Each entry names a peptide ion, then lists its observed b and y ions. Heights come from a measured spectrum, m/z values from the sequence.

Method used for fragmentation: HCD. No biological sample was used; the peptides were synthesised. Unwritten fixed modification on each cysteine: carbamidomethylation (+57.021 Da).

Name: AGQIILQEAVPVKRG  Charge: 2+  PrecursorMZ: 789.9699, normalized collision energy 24
129.066	30	b2
232.140	80	y2
257.124	390	b3
360.235	50	y3
370.208	490	b4
483.293	370	b5
548.827	80	y10++
556.357	999	y5
596.377	230	b6
605.369	180	y11++
655.425	210	y6
661.911	160	y12++
724.435	80	b7
725.941	60	y13++
726.462	360	y7
752.454	60	b14++
754.451	50	y14++
853.478	110	b8
855.505	390	y8
924.515	190	b9
983.563	549	y9
1023.583	250	b10
1096.647	659	y10
1209.731	330	y11
1322.815	60	y12

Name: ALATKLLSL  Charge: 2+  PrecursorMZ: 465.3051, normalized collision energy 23
132.102	80	y1
185.128	460	b2
219.134	150	y2
256.166	70	b3
357.213	20	b4
373.245	30	y7++
429.787	40	y8++
573.397	50	y5
598.392	30	b6
674.445	210	y6
711.476	120	b7
745.482	999	y7
798.508	80	b8
858.566	20	y8

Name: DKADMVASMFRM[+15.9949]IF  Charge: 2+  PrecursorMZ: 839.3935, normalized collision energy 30
244.129	348	b2
315.166	318	b3
430.193	469	b4
561.234	288	b5
582.307	106	y4
626.794	76	b11++
660.302	394	b6
700.312	348	b12++
729.375	166	y5
731.339	166	b7
756.854	318	b13++
781.880	151	y13++
818.371	45	b8
860.416	166	y6
947.448	515	y7
1018.485	999	y8
1117.553	439	y9
1248.594	257	y10
1363.621	318	y11
1434.658	288	y12

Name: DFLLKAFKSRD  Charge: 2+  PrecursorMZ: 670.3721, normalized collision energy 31
263.103	859	b2
290.146	30	y2
362.193	20	y6++
376.187	899	b3
377.178	190	y3
426.240	250	y7++
482.782	310	y8++
489.271	110	b4
505.273	120	y4
539.324	290	y9++
603.853	130	b10++
612.859	579	y10++
652.341	390	y5
688.403	110	b6
723.378	999	y6
835.471	40	b7
851.473	719	y7
964.557	340	y8
1077.641	80	y9

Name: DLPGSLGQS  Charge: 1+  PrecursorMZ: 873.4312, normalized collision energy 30
229.118	30	b2
234.108	40	y2
291.130	40	y3
326.171	20	b3
404.214	40	y4
470.225	80	b5
491.246	20	y5
583.309	30	b6
640.330	40	b7
645.320	999	y7
768.389	20	b8

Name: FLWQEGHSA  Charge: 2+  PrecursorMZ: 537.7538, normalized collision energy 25
177.087	20	y2
261.160	350	b2
314.146	20	y3
371.167	80	y4
407.678	440	y7++
447.239	60	b3
464.220	70	y8++
493.230	20	b8++
500.210	180	y5
575.298	20	b4
628.269	240	y6
704.340	20	b5
814.348	999	y7
898.421	20	b7
927.432	80	y8